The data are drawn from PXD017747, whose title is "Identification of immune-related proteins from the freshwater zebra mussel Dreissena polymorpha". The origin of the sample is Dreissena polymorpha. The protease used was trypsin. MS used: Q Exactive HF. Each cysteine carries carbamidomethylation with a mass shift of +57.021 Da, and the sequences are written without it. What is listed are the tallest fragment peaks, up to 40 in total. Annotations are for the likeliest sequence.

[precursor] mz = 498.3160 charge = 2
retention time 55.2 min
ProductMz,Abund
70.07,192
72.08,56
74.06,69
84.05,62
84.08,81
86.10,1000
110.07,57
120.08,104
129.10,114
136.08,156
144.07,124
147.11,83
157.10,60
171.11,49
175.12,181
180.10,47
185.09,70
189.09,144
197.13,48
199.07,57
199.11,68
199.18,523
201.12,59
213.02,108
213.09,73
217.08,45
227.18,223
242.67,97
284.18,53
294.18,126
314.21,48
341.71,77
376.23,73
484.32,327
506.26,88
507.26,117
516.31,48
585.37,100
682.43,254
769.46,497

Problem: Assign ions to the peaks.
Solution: 175.12 (y1); 484.32 (y4); 242.67 (y4^2); 585.37 (y5); 682.43 (y6); 341.71 (y6^2); 769.46 (y7); 227.18 (b2); 314.21 (b3); 284.18 (y5-18^2); 376.23 (y7-18^2); 199.18 (a2); 157.10 (int SP-28); 171.11 (int PT-28); 185.09 (int SP); 197.13 (int PV); 199.11 (int PT); 201.12 (int LS); 70.07 (imm. P); 72.08 (imm. V); 74.06 (imm. T); 86.10 (imm. L/I)

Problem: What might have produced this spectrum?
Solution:
1. LLSPTPVLR (secure)

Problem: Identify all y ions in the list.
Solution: y1, y4, y5, y6 and y7.

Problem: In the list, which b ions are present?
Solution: b2 and b3.

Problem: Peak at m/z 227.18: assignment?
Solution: m/z 227.18 = b2; the first 2 residues (LL), charge 1+.